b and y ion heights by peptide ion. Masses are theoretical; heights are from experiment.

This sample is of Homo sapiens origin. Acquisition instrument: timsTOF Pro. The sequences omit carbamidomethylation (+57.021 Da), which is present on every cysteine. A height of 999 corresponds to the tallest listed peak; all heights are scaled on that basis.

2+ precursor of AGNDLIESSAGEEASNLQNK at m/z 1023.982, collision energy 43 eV
- 358.136   400 b(4)
- 389.214   569 y(3)
- 471.220   999 b(5)
- 502.298   67 y(4)
- 584.304   648 b(6)
- 616.341   266 y(5)
- 703.373   448 y(6)
- 713.346   515 b(7)
- 774.410   285 y(7)
- 800.378   327 b(8)
- 887.411   872 b(9)
- 958.448   388 b(10)
- 1015.469   272 b(11)
- 1089.517   920 y(10)
- 1144.512   327 b(12)
- 1160.554   206 y(11)
- 1247.586   248 y(12)
- 1273.554   381 b(13)
- 1334.618   212 y(13)
- 1344.591   430 b(14)
- 1463.661   454 y(14)
- 1576.745   212 y(15)

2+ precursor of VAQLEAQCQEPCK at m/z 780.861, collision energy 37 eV
- 171.113   153 b(2)
- 299.171   587 b(3)
- 307.143   164 y(2)
- 404.196   999 y(3)
- 412.255   232 b(4)
- 533.239   329 y(4)
- 541.298   289 b(5)
- 612.335   270 b(6)
- 661.297   83 y(5)
- 740.394   205 b(7)
- 821.328   354 y(6)
- 900.424   197 b(8)
- 949.387   330 y(7)
- 1020.424   608 y(8)
- 1028.483   107 b(9)
- 1149.466   548 y(9)
- 1157.526   121 b(10)
- 1254.578   60 b(11)
- 1262.550   185 y(10)
- 1390.609   145 y(11)
- 1414.609   63 b(12)
- 1461.646   59 y(12)

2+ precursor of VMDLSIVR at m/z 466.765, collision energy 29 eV
- 274.187   348 y(2)
- 387.271   519 y(3)
- 459.227   696 b(4)
- 474.303   354 y(4)
- 587.388   373 y(5)
- 702.414   639 y(6)
- 833.455   999 y(7)

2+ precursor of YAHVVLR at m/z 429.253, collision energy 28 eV
- 288.203   61 y(2)
- 372.167   119 b(3)
- 387.271   410 y(3)
- 471.235   114 b(4)
- 486.340   999 y(4)
- 570.303   64 b(5)
- 623.399   279 y(5)
- 694.436   137 y(6)

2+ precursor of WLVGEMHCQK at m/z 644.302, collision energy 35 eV
- 300.171   532 b(2)
- 572.261   635 y(4)
- 703.301   532 y(5)
- 716.344   401 b(6)
- 832.344   605 y(6)
- 889.365   999 y(7)
- 988.434   365 y(8)
- 1101.518   649 y(9)

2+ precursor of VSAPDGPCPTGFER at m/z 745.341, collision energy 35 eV
- 304.162   364 y(2)
- 451.230   774 y(3)
- 508.251   503 y(4)
- 527.246   681 b(6)
- 706.352   635 y(6)
- 866.383   635 y(7)
- 963.435   999 y(8)
- 982.430   628 b(10)
- 1020.457   615 y(9)
- 1135.484   893 y(10)
- 1232.536   906 y(11)
- 1390.606   66 y(13)

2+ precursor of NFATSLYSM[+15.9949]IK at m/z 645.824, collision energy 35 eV
- 262.119   898 b(2)
- 333.156   798 b(3)
- 494.264   604 y(4)
- 657.328   999 y(5)
- 770.412   764 y(6)
- 857.444   873 y(7)
- 958.491   705 y(8)
- 1029.529   453 y(9)
- 1176.597   420 y(10)

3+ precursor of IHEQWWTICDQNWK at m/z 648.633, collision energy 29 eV
- 380.193   543 b(3)
- 440.709   999 b(6)++
- 491.233   653 b(7)++
- 508.251   440 b(4)
- 532.745   747 y(8)++
- 575.294   362 y(4)
- 625.785   732 y(9)++
- 690.321   535 y(5)
- 694.331   661 b(5)
- 850.351   779 y(6)
- 880.410   173 b(6)
- 963.435   87 y(7)
- 981.458   834 b(7)
- 1064.483   519 y(8)
- 1094.542   346 b(8)